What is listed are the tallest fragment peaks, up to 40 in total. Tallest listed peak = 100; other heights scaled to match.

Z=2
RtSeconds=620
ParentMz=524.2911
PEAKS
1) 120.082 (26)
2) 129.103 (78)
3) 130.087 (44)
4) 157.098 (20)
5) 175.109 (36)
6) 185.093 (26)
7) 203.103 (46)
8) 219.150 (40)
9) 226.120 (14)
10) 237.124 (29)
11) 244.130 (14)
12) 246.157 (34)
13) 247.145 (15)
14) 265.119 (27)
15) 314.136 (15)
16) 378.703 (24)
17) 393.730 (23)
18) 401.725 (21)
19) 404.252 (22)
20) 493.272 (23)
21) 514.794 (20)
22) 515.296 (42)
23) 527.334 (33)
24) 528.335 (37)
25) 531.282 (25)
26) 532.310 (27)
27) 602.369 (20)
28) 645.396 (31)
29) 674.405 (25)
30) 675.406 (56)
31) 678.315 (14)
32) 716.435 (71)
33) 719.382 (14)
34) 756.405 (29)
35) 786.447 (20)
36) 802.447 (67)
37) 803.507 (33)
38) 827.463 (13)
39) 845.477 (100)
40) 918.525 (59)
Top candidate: TTEAIQSGLK - high, 99%
Modified residues: none
Formula: C44H78N12O17
Calculated monoisotopic mass: 1046.5608 Da
Error: +6.5 ppm
Explained intensity: 39%
Bonds covered: 5 of 9
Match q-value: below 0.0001
Source protein: ATPase (DEACI_0020, A0A8S0W1J7)
Precursor neutral mass: 1046.568 Da
Explained peaks: 845.477 [y8], 129.103 [y1-H2O], 716.435 [y7], 203.103 [b2], 130.087 [y1-NH3], 175.109 [a2], 645.396 [y6], 532.310 [y5], 185.093 [b2-H2O], 404.252 [y4], 314.136 [b3-H2O], 827.463 [y8-H2O]

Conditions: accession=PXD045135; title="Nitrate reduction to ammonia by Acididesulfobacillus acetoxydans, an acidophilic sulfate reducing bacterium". Biological source: Acididesulfobacillus acetoxydans. Sample conditions: strain: DSM 29876; material: cells; medium: anoxic basal medium with glycerol and yeast extract; time: mid-exponential phase; treatment: nitrate as electron acceptor (20 mM nitrate). Proteins were cut into peptides with trypsin. Mass spectrometer Orbitrap Exploris 480, fragmentation HCD.